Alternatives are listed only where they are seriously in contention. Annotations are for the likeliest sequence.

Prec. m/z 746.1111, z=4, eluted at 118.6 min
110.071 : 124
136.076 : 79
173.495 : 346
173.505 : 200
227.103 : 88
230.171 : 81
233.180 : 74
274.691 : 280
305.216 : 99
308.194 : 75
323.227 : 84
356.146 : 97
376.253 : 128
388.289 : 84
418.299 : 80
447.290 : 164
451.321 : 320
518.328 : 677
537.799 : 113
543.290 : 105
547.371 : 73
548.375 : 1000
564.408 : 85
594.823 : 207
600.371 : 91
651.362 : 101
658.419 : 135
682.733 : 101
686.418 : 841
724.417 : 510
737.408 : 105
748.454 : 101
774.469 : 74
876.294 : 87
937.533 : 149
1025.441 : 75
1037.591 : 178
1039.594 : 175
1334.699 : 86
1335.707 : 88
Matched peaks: 451.321 -> y1 +K[+304.2071], 548.375 -> y2 +P, 274.691 -> y2^2, 748.454 -> y4 +AE, 376.253 -> b1 +[+304.2071]-A, 447.290 -> b2 +A, 518.328 -> b3 +A, 686.418 -> b5 +PA, 658.419 -> a5, 227.103 -> PE internal, 356.146 -> PEE internal, 305.216 -> intact tag
Sequence: [+304.2071]-AAAPAPEEEM[+15.9949]DEC[+57.0215]EQALAAEPK[+304.2071] - high
Error: -4.6 ppm | Measured neutral mass: 2980.415 Da

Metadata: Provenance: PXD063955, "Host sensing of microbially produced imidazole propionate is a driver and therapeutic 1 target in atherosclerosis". Sample from Mus musculus. The enzyme used for digestion was trypsin. Fragmentation by HCD; spectra measured on Orbitrap Fusion.